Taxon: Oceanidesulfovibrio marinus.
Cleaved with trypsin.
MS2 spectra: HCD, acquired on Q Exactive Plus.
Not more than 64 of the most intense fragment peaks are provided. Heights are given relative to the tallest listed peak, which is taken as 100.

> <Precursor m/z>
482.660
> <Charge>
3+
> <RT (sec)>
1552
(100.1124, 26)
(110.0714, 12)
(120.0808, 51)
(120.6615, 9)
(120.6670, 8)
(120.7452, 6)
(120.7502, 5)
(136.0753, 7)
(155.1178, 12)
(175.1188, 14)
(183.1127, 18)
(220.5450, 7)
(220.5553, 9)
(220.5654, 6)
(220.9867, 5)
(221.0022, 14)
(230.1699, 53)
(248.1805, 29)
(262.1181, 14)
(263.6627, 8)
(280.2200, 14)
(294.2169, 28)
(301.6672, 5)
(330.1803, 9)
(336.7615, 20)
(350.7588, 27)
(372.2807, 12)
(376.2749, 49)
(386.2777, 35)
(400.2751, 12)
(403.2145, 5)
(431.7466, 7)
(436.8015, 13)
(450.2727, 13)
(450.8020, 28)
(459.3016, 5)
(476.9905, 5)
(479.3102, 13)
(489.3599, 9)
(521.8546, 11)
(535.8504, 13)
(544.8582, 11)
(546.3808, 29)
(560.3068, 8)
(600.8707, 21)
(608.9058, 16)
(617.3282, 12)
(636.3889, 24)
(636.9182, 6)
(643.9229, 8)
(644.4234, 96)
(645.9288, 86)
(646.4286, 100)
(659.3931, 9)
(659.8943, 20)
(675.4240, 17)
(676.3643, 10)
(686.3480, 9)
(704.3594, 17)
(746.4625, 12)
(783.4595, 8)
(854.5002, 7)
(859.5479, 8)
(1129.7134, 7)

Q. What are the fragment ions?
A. y1 (376.2749), y2 (489.3599), y3 (546.3808), y4 (675.4240), y5 (746.4625), y6 (859.5479), b1^2 (294.2169), b2^2 (350.7588), b3^2 (386.2777), b4^2 (450.8020), b5^2 (479.3102), b6^2 (535.8504), p-17^3 (476.9905), cleaved tag (230.1699)

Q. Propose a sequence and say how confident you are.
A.
* [TMT6plex]-K[TMT6plex]LAEGIK[TMT6plex] (0.99)

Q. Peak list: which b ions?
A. b1, b2, b3, b4, b5 and b6.

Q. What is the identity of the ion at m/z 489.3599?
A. What appears at m/z 489.3599 is y2, namely the last 2 residues (IK), charge 1+.

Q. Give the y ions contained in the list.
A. y1, y2, y3, y4, y5 and y6.